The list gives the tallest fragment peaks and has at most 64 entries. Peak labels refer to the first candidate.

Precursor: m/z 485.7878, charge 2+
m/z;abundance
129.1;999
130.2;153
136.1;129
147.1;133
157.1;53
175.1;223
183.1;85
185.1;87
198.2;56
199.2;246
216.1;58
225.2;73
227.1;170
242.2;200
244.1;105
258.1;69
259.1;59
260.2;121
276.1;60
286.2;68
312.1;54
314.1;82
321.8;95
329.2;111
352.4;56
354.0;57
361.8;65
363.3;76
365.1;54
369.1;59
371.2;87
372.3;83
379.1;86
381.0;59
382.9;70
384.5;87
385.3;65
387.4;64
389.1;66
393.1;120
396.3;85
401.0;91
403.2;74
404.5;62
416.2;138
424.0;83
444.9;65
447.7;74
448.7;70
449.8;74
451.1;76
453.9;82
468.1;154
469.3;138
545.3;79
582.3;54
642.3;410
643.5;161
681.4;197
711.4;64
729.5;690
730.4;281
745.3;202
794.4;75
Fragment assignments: no assignments
Matches: none found
Neutral mass: 969.561 Da

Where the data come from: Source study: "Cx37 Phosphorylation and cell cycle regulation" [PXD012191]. Source organism: Mus musculus. Recorded on Orbitrap Fusion Lumos. Low-resolution MS/MS; allow 0.5 m/z on fragment masses.